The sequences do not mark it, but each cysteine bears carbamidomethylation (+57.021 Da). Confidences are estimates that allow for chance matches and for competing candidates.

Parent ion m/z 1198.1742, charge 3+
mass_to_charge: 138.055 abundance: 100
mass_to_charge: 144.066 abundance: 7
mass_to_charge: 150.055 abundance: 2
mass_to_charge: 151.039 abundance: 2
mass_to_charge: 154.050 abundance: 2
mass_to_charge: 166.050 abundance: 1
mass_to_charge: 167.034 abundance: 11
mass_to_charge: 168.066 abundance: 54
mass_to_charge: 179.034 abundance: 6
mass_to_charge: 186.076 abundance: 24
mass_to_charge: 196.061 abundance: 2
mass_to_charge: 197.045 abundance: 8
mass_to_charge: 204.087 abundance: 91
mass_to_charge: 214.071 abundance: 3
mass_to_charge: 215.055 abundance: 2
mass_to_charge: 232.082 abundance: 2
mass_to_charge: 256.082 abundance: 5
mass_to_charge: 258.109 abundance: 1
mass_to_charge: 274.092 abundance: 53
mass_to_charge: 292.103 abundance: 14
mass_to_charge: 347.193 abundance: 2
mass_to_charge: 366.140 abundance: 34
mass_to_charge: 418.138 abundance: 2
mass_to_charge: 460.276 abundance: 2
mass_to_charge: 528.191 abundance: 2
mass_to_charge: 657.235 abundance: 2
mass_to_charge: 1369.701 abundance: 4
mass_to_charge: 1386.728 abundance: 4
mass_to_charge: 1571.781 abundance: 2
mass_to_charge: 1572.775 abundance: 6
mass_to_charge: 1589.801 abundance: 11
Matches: {"QELN[Glycan:HexNAc4Hex5NeuAc2]NSLQLAEK isolated at M+1": "90%"}
PTMs: an N-glycan of composition HexNAc4Hex5NeuAc2 on N4
Matched intensity: 87%
From protein: Clusterin (CLU, Q29482)
Residues: 325-336
Neutral mass: 3591.501 Da (M+1 peak)
Residues whose order the peaks leave open: Q1-E2, L3-Q8, A10-K12
Marked peaks:
m/z 347.19: y3
m/z 460.28: y4
m/z 258.11: b2
m/z 138.06: oxonium HexNAc fragment
m/z 144.07: oxonium HexNAc fragment
m/z 168.07: oxonium HexNAc-2H2O
m/z 186.08: oxonium HexNAc-H2O
m/z 204.09: oxonium HexNAc
m/z 274.09: oxonium NeuAc-H2O
m/z 292.10: oxonium NeuAc
m/z 366.14: oxonium HexHexNAc
m/z 528.19: oxonium Hex2HexNAc
m/z 657.24: oxonium HexHexNAcNeuAc
m/z 1386.73: Y0
m/z 1589.80: Y1

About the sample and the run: The analysed material came from Equus caballus. Sample conditions: material: synovial fluid; health: osteochondrosis; extract: ProteoMiner low-abundance protein enrichment, on-bead tryptic digest. Protein digestion was performed with trypsin. Instrument: Q Exactive.